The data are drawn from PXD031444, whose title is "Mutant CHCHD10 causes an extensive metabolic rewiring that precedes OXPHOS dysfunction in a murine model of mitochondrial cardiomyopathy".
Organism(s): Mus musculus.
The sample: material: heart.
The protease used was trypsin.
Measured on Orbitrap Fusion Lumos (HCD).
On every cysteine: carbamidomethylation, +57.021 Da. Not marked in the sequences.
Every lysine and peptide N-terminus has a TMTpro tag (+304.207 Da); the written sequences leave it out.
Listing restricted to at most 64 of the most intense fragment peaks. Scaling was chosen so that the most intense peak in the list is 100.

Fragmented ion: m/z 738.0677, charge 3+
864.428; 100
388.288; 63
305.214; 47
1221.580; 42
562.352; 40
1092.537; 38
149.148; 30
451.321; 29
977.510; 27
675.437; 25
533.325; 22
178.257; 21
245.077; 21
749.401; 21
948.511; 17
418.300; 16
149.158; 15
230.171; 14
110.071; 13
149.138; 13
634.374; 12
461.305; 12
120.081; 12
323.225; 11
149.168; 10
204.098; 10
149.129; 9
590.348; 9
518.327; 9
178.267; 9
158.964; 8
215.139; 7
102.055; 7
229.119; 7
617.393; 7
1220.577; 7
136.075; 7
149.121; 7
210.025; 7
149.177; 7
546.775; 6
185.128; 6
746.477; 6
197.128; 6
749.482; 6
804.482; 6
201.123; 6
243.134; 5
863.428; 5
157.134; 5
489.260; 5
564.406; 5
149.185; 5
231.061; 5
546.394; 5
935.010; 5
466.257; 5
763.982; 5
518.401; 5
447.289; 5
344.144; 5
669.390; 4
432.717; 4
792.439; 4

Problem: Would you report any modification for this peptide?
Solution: No modifications to list.

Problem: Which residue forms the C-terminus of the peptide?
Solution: The residue is asparagine (N).

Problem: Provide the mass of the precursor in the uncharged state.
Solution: 2211.181 Da. Working: subtract the proton mass 1.00728 from the m/z, then multiply by 3.

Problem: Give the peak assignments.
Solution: b5 at 864.428, cleaved tag at 305.214, b8 at 1221.580, b7 at 1092.537, b6 at 977.510, internal IEK at 675.437, b2 at 533.325, b4 at 749.401, b11 2+ at 948.511, b1 at 418.300, b3 at 634.374, y2 at 204.098, imm. E at 102.055, internal EKIA at 746.477, y4 at 749.482, internal EIEK at 804.482, internal DDL at 344.144

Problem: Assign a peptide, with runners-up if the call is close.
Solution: LDTDDLDEIEKIAN (0.99)

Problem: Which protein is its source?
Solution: ATP-dependent RNA helicase DDX19A (Ddx19a, Q61655), residues 465 to 478 (other genes whose proteins hold it: 1).

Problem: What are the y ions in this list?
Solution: y2 and y4.